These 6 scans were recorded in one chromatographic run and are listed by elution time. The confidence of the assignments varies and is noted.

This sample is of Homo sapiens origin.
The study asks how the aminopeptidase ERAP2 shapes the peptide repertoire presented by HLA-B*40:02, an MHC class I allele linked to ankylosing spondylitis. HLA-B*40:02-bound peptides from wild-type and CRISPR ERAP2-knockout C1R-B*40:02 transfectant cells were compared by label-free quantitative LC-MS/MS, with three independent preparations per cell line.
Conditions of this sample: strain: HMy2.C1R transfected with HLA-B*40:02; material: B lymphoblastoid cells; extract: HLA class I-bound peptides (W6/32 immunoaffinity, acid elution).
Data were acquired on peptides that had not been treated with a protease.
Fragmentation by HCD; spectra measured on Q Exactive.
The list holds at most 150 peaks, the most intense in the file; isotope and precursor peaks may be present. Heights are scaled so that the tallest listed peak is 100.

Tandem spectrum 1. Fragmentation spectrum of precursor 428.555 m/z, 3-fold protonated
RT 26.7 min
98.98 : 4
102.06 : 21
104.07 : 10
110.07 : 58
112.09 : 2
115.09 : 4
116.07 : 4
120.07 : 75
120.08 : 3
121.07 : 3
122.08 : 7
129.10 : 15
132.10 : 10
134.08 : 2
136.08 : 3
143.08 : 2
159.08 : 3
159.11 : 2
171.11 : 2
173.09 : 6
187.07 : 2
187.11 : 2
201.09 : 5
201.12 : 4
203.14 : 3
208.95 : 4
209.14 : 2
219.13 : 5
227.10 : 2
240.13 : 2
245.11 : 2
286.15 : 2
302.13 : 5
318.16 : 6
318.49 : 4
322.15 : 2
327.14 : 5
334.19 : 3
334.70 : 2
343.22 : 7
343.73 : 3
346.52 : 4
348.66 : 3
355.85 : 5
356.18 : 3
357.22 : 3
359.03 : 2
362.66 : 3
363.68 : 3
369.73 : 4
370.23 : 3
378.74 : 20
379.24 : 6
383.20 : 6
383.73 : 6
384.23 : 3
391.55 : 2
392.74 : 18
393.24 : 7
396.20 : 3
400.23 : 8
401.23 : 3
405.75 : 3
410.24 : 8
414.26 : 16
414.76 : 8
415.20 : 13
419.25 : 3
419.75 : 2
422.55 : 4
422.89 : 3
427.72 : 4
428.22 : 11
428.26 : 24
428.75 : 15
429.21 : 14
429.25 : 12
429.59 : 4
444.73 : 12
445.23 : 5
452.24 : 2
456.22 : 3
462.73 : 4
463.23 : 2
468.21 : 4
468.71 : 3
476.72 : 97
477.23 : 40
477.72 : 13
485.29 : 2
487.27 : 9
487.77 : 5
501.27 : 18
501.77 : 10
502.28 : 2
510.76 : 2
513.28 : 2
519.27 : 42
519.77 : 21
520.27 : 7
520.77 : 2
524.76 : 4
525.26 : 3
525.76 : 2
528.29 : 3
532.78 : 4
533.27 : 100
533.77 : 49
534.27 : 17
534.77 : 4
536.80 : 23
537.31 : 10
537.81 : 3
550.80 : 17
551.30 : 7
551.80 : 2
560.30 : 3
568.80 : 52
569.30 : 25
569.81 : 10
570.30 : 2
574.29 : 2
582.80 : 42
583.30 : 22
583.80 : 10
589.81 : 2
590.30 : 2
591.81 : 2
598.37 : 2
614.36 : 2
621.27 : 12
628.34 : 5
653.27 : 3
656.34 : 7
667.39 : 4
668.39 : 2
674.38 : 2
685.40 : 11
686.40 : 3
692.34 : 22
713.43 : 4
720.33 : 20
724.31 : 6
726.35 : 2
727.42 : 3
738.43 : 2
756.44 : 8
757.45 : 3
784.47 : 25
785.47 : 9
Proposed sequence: REM(ox)HRPELVT
Confidence in the match: high
Share of listed intensity explained: 41%; Source protein: N-alpha-acetyltransferase 25, NatB auxiliary subunit (NAA25, Q14CX7); Residues: 90-99; Order not shown by the fragments: R1-E2, M3-R5, P6-E7
Labelled peaks:
120.07,y1
219.13,y2
286.15,b2
726.35,b5
363.68,b5^2
476.72,b7^2
533.27,b8^2
582.80,b9^2
102.06,y1-H2O
201.12,y2-H2O
468.21,b7-NH3^2
524.76,b8-NH3^2
574.29,b9-NH3^2
422.55,p-H2O^3
227.10,int PE
383.20,int RPE
110.07,H immonium
112.09,R-NH3 immonium
121.07,y1+i
422.89,p-H2O^3+i
468.71,b7-NH3^2+i
477.23,b7^2+i
477.72,b7^2+2i
533.77,b8^2+i
534.27,b8^2+2i
534.77,b8^2+3i
583.30,b9^2+i
583.80,b9^2+2i

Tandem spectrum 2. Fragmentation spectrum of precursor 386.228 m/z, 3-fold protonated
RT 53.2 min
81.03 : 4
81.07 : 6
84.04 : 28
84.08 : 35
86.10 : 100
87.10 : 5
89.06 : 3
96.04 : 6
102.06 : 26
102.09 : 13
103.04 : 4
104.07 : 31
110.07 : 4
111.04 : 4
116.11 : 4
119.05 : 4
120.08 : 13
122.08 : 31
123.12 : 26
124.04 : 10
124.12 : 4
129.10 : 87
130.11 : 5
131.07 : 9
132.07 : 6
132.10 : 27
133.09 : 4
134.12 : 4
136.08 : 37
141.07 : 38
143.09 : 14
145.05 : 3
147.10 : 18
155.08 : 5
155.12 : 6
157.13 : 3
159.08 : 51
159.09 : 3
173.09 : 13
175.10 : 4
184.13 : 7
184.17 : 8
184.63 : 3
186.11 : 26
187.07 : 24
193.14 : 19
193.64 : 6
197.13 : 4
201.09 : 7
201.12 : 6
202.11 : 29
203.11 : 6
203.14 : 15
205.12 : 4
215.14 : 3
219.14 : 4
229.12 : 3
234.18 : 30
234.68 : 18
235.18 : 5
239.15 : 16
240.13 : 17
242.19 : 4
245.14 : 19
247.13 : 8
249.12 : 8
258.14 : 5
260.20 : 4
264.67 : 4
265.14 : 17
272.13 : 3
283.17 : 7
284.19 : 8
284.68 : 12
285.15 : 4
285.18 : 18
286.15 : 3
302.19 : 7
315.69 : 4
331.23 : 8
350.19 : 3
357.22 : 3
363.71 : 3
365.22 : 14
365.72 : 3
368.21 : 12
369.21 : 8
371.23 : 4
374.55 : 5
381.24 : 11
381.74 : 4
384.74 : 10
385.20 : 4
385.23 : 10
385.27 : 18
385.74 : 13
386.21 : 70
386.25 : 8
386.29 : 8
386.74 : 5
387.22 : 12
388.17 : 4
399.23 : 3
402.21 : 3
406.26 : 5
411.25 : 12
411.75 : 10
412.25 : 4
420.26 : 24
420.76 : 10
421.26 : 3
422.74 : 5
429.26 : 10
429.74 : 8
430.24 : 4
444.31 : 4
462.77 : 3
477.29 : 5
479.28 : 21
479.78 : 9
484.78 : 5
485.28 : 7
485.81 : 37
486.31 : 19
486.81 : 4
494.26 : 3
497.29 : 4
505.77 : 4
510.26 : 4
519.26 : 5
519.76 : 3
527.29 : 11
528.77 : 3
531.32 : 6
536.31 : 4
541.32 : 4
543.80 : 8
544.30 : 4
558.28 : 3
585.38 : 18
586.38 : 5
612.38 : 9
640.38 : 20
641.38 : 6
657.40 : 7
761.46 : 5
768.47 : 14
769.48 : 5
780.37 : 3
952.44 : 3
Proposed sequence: KDTLNRIPSL
Confidence in the match: very low
Labelled peaks:
132.10,y1
219.14,y2
429.26,y4
585.38,y5
173.09,b3^2
421.26,b7^2
201.12,y2-H2O
411.25,y4-H2O
284.19,y5-H2O^2
412.25,b7-H2O^2
84.08,K-NH3 immonium
86.10,L/I immonium
87.10,L/I immonium+i
586.38,y5+i

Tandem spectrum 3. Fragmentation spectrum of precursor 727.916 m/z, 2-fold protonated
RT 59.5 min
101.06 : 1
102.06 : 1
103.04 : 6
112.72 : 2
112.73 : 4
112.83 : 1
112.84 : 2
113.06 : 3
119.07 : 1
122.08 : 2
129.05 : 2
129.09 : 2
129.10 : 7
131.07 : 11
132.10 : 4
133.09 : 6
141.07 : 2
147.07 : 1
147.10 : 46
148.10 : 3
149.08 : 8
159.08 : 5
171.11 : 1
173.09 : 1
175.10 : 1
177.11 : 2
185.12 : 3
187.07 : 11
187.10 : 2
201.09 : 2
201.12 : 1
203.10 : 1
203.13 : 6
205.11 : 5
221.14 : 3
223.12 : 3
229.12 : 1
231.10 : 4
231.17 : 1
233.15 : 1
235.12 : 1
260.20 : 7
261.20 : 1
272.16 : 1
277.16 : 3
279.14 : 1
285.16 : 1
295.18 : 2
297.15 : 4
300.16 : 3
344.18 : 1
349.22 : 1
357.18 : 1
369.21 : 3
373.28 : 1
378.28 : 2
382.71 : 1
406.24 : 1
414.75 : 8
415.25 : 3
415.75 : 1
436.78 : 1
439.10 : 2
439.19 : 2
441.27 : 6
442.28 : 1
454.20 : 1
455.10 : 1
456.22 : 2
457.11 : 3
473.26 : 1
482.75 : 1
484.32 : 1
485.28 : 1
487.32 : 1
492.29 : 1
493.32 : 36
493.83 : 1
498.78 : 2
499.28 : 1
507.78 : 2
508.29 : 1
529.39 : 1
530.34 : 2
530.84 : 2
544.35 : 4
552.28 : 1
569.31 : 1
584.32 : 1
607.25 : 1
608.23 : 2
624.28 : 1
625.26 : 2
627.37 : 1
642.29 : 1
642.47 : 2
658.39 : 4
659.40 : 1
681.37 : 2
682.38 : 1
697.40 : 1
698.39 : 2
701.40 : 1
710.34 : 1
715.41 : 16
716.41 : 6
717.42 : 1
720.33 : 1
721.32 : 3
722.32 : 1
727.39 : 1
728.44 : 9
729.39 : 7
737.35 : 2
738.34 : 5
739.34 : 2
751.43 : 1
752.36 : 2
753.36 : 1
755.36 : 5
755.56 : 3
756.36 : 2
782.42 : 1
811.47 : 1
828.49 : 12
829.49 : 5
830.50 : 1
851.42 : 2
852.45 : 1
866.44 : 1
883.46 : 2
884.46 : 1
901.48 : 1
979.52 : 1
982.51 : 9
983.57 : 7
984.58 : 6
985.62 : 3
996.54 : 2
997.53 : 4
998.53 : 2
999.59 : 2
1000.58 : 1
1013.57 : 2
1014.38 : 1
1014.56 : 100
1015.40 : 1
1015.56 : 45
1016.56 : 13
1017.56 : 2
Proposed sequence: none found

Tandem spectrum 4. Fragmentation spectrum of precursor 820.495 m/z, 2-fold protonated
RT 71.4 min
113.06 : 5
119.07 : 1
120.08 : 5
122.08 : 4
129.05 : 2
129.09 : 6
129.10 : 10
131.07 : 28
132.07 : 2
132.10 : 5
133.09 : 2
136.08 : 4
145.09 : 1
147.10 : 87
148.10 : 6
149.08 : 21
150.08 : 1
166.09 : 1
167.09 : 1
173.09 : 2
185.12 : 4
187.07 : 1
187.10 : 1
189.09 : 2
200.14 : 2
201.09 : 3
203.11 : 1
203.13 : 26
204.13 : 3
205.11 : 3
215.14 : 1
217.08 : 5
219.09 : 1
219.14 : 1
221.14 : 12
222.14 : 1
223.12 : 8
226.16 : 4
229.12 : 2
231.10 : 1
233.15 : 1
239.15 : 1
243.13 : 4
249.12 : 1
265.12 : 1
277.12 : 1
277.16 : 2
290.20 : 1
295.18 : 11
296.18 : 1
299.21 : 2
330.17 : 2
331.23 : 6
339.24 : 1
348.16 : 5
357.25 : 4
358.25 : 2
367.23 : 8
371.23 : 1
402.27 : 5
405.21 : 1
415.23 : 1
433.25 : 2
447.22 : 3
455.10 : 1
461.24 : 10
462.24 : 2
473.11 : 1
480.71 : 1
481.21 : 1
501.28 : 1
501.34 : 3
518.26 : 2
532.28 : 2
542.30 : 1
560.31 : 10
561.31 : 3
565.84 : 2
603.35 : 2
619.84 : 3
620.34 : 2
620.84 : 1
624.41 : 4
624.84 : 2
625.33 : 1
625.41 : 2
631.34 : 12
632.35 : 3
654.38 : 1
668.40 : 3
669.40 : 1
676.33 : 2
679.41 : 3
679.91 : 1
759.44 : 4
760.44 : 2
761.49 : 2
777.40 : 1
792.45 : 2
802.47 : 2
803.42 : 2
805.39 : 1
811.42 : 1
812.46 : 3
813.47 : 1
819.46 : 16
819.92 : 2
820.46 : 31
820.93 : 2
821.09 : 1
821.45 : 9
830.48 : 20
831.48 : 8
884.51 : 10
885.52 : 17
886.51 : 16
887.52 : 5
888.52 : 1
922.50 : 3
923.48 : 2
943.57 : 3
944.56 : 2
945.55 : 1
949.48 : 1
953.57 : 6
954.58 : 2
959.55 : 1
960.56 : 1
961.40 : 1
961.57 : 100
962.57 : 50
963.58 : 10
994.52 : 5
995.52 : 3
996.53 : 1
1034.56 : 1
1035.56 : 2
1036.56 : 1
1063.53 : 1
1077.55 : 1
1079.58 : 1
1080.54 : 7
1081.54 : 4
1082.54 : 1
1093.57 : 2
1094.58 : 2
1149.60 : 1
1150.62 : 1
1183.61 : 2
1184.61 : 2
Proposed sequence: no reliable match

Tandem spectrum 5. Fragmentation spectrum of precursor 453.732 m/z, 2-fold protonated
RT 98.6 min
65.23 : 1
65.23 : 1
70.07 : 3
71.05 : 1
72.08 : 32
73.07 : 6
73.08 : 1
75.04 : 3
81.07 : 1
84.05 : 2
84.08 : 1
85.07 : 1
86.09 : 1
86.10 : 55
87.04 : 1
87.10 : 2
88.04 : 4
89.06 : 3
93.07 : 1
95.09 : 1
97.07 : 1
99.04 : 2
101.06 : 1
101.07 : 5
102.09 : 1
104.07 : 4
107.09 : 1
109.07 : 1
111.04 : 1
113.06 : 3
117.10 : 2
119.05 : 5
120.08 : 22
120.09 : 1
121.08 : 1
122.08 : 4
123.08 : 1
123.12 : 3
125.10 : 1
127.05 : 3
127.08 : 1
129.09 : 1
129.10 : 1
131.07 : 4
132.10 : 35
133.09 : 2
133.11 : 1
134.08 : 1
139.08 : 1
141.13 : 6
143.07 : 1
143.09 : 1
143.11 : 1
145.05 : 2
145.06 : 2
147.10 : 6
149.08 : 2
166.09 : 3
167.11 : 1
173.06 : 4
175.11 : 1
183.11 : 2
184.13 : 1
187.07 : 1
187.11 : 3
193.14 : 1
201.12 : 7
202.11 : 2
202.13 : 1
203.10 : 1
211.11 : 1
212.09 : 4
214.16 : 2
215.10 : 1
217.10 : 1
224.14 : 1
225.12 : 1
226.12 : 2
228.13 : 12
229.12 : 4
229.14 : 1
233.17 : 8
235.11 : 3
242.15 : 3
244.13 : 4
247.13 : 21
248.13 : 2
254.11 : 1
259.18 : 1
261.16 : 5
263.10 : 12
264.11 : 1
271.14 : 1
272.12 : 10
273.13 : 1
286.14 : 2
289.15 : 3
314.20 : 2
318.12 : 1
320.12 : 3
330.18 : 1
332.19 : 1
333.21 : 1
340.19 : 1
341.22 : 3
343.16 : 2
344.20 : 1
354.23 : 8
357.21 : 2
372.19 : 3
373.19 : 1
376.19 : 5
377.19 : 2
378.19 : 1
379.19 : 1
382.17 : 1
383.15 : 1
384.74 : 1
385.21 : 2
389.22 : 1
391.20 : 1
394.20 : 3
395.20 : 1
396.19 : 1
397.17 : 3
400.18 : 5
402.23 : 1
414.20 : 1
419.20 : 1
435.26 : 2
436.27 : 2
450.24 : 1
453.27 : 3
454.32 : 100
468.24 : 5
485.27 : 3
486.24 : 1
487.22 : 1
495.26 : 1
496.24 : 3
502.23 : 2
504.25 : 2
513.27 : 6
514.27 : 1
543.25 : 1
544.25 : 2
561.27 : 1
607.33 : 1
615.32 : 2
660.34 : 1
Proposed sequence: GDVQLFDL
Confidence in the match: high
Share of listed intensity explained: 53%; Source protein: Cytoplasmic dynein 2 intermediate chain 2 (DYNC2I2, Q96EX3); Residues: 458-465; Order not shown by the fragments: G1-D2
Labelled peaks:
132.10,y1
247.13,y2
394.20,y3
173.06,b2
272.12,b3
400.18,b4
513.27,b5
660.34,b6
229.12,y2-H2O
376.19,y3-H2O
254.11,b3-H2O
382.17,b4-H2O
383.15,b4-NH3
495.26,b5-H2O
496.24,b5-NH3
145.06,a2
244.13,a3
372.19,a4
485.27,a5
187.11,int DV-CO
214.16,int QL-CO
215.10,int DV
228.13,int VQ
233.17,int LF-CO
235.11,int FD-CO
242.15,int QL
261.16,int LF
263.10,int FD
341.22,int VQL
343.16,int DVQ
389.22,int QLF
504.25,int QLFD
72.08,V immonium
84.05,Q-NH3 immonium
86.10,L/I immonium
88.04,D immonium
101.07,Q immonium
120.08,F immonium
73.08,V immonium+i
87.10,L/I immonium+i
121.08,F immonium+i
133.11,y1+i
229.14,int VQ+i
248.13,y2+i
264.11,int FD+i
273.13,b3+i
373.19,a4+i
377.19,y3-H2O+i
395.20,y3+i
514.27,b5+i

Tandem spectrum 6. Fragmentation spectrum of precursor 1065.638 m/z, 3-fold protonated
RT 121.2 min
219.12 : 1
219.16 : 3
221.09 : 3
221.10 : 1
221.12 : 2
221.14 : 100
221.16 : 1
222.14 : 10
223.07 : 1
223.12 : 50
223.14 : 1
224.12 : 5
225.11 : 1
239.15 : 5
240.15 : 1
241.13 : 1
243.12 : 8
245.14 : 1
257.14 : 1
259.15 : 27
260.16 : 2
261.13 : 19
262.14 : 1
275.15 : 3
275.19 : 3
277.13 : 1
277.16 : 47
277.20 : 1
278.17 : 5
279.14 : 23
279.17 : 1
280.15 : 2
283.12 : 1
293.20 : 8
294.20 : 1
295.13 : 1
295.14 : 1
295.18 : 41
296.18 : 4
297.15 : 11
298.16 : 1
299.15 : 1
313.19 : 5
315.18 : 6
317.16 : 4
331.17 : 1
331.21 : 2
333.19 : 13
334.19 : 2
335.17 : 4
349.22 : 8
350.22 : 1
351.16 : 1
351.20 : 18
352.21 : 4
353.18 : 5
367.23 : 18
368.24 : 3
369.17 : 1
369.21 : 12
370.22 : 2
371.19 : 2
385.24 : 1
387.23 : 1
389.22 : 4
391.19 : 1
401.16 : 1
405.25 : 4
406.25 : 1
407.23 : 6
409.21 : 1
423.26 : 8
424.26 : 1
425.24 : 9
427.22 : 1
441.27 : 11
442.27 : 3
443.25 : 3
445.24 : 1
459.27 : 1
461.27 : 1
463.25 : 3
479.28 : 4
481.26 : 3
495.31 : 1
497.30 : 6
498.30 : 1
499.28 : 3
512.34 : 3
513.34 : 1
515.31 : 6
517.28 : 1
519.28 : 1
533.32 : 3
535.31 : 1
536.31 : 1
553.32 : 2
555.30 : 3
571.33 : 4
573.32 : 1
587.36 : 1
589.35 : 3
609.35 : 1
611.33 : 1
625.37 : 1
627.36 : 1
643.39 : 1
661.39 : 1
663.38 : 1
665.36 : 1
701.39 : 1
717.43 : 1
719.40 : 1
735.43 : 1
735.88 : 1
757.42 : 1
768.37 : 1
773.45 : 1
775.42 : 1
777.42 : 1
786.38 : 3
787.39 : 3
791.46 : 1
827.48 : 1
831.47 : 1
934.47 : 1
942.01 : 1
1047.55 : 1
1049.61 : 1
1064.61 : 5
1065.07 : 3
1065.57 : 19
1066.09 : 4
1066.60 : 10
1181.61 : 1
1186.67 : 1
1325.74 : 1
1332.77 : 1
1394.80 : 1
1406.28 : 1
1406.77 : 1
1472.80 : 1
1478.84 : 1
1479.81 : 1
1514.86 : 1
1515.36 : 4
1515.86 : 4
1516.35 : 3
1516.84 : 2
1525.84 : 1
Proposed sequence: unassigned